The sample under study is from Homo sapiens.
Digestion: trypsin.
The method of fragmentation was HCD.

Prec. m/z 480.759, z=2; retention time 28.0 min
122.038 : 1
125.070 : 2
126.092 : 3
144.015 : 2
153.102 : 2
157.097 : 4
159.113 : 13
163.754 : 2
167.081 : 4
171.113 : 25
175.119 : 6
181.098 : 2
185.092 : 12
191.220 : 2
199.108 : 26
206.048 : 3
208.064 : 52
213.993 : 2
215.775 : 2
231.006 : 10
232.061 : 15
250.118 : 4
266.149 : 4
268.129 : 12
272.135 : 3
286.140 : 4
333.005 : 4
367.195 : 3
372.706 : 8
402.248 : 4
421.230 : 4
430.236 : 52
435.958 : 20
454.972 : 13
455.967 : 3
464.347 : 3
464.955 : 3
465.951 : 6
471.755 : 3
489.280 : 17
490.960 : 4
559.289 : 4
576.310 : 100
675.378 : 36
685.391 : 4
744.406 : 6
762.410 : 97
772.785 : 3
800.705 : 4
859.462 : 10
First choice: TPSVSSINR
Estimated probability: 99%
Intensity explained: 71%; Taxon: Homo sapiens
Peak labels: int. PS-CO 157.097, int. PS-H2O 167.081, a2 171.113, y1 175.119, b2-H2O 181.098, int. PS 185.092, b2 199.108, b3-H2O 268.129, y2-NH3 272.135, b3 286.140, b4-H2O 367.195, y7-H2O^2+ 372.706, y3 402.248, y8-H2O^2+ 421.230, y8^2+ 430.236, p-H2O^2+ 471.755, y4 489.280, y5-NH3 559.289, y5 576.310, y6 675.378, y7-H2O 744.406, y7 762.410, y8 859.462